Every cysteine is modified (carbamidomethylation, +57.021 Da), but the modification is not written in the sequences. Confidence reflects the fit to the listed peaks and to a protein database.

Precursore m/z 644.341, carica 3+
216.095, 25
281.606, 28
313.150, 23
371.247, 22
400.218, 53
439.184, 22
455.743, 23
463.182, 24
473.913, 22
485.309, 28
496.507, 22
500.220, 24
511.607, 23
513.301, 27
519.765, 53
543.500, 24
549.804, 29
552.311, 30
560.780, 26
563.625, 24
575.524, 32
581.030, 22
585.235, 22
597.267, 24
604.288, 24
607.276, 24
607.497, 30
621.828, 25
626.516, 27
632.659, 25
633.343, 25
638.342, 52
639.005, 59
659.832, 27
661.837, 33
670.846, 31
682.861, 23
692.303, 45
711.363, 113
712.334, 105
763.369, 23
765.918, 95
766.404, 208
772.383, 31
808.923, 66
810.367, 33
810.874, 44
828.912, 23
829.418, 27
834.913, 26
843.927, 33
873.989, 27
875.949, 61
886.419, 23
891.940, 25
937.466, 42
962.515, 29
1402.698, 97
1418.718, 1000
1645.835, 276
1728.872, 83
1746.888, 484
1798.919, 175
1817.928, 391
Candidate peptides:
1. IATNLPVREPQCLTYR (prob. 0.99)
Mods: only the fixed ones
Molecular formula: C84H139N25O25S
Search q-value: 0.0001
Peaks accounted for:
m/z 552.311: y4
m/z 1418.718: y11
m/z 766.404: y12(2+)
m/z 1645.835: y13
m/z 1746.888: y14
m/z 1817.928: y15
m/z 400.218: b4
m/z 513.301: b5
m/z 1728.872: y14-H2O
m/z 485.309: a5
m/z 638.342: precursor-H2O(3+)
m/z 216.095: internal TN

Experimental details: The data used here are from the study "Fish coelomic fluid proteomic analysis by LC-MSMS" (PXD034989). The sample was digested using trypsin. The peptides were measured on timsTOF Pro.